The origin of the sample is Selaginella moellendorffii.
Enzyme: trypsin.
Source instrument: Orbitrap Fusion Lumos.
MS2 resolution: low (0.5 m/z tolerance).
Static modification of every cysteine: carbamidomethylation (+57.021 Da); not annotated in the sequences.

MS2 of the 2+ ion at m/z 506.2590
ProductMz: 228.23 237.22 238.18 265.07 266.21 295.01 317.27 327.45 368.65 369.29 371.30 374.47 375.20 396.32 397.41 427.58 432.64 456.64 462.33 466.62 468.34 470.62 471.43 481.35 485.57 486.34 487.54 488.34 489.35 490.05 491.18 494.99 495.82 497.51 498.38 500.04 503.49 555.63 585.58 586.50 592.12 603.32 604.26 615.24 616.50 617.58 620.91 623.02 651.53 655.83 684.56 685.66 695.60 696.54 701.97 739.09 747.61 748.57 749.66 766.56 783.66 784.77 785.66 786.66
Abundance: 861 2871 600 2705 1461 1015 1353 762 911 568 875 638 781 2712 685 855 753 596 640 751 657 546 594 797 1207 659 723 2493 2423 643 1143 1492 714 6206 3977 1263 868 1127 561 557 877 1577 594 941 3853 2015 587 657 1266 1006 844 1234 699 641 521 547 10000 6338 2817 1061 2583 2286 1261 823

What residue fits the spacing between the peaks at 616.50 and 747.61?
Subtraction gives 131.11, which matches the residue mass of methionine (M) (131.04).

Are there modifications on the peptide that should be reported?
No.

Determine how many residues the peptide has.
It has 8 residues.

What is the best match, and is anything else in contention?
TYMLWAAR - very strong

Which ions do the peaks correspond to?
[(228.23, "y2-H2O"), (237.22, "a2"), (317.27, "y3"), (396.32, "b3"), (397.41, "b3+i"), (481.35, "a4"), (497.51, "precursor-H2O^2"), (503.49, "y4"), (616.50, "y5"), (617.58, "y5+i"), (747.61, "y6"), (748.57, "y6+i"), (766.56, "b6")]

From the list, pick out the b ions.
b3 and b6.